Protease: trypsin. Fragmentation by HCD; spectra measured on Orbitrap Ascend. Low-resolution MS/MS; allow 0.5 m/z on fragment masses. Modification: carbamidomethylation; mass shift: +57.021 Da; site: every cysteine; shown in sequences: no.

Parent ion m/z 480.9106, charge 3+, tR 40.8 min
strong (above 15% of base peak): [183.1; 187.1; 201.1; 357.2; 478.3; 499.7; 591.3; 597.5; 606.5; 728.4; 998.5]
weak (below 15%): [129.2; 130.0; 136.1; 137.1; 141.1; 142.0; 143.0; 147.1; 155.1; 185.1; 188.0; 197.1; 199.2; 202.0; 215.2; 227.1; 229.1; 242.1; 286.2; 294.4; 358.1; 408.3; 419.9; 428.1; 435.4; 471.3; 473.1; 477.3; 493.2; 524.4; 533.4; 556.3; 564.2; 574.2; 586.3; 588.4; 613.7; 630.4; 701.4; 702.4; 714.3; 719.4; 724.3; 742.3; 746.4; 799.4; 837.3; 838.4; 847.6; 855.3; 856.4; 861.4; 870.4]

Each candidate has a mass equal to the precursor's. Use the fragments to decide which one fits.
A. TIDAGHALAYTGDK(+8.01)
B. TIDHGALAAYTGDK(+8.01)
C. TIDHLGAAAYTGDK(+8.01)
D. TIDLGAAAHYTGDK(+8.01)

Answer: D

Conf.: 99%
Fragment matches: Y immonium (136.1) | y1 (155.1) | a2 (187.1) | b2-H2O (197.1) | b2 (215.2) | b8^2+ (357.2) | y4 (428.1) | y9^2+ (471.3) | y10^2+ (499.7) | y11^2+ (556.3) | y5-NH3 (574.2) | b12^2+ (586.3) | y5 (591.3) | y6 (728.4) | y7 (799.4) | y8 (870.4) | y10 (998.5)